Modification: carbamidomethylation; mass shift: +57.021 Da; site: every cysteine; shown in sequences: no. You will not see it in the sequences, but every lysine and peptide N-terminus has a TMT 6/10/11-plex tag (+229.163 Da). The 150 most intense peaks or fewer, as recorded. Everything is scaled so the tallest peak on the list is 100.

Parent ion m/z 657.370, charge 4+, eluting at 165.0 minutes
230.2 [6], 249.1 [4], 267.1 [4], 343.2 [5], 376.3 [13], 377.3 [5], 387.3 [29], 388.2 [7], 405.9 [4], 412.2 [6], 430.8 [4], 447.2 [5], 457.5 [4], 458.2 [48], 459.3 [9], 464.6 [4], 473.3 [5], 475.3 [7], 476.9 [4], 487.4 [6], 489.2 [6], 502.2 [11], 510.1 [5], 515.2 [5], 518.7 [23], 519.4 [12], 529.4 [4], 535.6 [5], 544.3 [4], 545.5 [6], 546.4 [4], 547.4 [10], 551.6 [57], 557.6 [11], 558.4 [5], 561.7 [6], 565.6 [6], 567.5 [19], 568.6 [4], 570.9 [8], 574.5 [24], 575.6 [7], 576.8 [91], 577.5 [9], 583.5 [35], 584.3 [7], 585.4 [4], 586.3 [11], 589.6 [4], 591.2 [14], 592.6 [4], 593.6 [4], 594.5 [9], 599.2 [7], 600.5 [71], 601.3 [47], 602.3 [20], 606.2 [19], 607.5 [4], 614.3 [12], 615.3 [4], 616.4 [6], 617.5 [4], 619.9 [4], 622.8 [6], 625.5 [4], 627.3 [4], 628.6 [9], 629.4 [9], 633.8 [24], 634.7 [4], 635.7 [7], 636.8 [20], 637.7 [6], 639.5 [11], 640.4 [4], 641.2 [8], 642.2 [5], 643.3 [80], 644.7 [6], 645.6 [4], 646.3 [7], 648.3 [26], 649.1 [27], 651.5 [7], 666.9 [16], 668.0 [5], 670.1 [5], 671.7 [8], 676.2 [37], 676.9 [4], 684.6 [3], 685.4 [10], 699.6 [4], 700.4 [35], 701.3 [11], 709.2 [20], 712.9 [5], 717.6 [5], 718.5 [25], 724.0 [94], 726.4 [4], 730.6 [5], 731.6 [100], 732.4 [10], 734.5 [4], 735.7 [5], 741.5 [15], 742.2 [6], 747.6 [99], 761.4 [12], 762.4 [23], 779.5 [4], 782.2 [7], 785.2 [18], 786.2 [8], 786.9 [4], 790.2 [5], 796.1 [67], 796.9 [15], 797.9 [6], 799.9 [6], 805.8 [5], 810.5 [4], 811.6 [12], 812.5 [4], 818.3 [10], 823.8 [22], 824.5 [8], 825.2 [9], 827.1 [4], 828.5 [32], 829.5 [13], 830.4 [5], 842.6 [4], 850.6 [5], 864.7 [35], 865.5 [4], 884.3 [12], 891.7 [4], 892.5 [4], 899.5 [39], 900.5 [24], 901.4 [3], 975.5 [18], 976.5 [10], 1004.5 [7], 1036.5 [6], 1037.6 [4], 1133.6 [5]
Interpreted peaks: 343.2 b1, 387.3 y3, 388.2 y3 M+1, 458.2 b2, 459.3 b2 M+1, 487.4 a3, 502.2 y4, 515.2 b3, 518.7 y9++, 551.6 y12+++, 574.5 y10-H2O++, 576.8 b11+++, 583.5 y10++, 600.5 b12+++, 601.3 y5, 602.3 y5 M+1, 614.3 b4, 615.3 b4 M+1, 643.3 b13+++, 648.3 y11++, 666.9 b8++, 676.2 b14+++, 700.4 y6, 701.3 y6 M+1, 724.0 y17+++, 731.6 b9++, 747.6 b16+++, 761.4 b5, 762.4 y18+++, 796.1 b10++, 810.5 y7-H2O, 828.5 y7, 829.5 y7 M+1, 864.7 b11++, 884.3 y13++, 899.5 y8, 900.5 y8 M+1, 975.5 b7, 976.5 b7 M+1, 1036.5 y9, 1037.6 y9 M+1
Peptide call: IN(deam)GVFVDKEEHAQVVDLVR (prob. 98%)
PTMs: deamidation on N2
Formula: C112[13C]8H194N28[15N]2O35
Calculated monoisotopic mass: 2625.4532 Da
Intensity explained: 62%
Cleavages seen: 16 of 18
Precursor neutral mass: 2625.451 Da
Order taken from the database: L17-R19

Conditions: Material from Rattus norvegicus was analysed. Sample details: strain: Han Wistar (RjHan:WI); time: 12 weeks on diet; diet: CDAA and CSAA animals mixed in one TMT plex. Protease for the digest: trypsin. Acquisition details: instrument Orbitrap Fusion Lumos, fragmentation CID. MS2 resolution: low (0.5 m/z tolerance).